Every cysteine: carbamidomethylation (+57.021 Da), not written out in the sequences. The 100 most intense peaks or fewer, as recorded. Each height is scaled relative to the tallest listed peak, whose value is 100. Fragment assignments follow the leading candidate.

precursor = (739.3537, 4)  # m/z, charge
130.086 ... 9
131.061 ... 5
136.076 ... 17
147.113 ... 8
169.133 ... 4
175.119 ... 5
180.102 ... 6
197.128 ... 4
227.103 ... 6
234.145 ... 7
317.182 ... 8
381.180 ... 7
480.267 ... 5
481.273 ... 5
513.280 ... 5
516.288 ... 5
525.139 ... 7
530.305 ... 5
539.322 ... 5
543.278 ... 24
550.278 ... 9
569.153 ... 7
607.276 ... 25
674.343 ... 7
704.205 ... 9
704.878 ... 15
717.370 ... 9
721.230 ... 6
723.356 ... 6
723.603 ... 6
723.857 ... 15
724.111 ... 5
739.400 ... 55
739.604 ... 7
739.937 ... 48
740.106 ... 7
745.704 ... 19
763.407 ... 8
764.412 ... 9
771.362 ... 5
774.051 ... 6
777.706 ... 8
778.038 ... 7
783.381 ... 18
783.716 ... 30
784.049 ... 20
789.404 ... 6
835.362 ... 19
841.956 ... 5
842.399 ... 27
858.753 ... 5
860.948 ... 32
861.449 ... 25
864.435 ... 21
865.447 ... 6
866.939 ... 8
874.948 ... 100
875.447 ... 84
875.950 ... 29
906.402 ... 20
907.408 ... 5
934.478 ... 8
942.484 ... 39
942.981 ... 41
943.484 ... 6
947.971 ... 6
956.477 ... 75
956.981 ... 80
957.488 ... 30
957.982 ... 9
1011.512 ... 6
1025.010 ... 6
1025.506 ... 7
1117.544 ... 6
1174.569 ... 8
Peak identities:
147.113 y1 +K
234.145 y2 +S
381.180 y3 +M[Oxidation]
607.276 y5 +PE
835.362 y7 +NN
906.402 y8 +A
513.280 b4
717.370 b6 +FG
864.435 b7 +F
704.878 b11^2
874.948 b15^2
956.477 b16^2 +Y
1025.010 b17^2 +H
1117.544 b19^2 +AN
1174.569 b20^2 +N
783.381 b20^3
858.753 b22^3 +PE
130.086 y1-NH3
317.182 y3-CH4SO
543.278 y5-CH4SO
771.362 y7-CH4SO
842.399 y8-CH4SO
947.971 b16-NH3^2
723.356 prec-CH4SO^4
227.103 int(PE)
136.076 Imm-Y
723.603 prec-CH4SO^4 isotope
723.857 prec-CH4SO^4 2nd isotope
724.111 prec-CH4SO^4 3rd isotope
783.716 b20^3 isotope
784.049 b20^3 2nd isotope
875.447 b15^2 isotope
875.950 b15^2 2nd isotope
907.408 y8 isotope
956.981 b16^2 isotope
957.488 b16^2 2nd isotope
957.982 b16^2 3rd isotope
1025.506 b17^2 isotope
Leading candidate: RLENFGFIQFRPGGEYHANNPEM[Oxidation]SK - 99%
Calculated mass: 2953.3930 Da
Source protein: glutamate synthase (ferredoxin) (KK1_032080, A0A151RUY7)
Location: 885-909
Protein's organism: Cajanus cajan

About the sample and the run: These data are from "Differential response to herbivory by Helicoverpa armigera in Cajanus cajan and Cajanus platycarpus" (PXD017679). The sample was sourced from Cajanus cajan. Sample conditions: material: leaf. Digestion was done with trypsin. For these measurements the instrument was Q Exactive HF.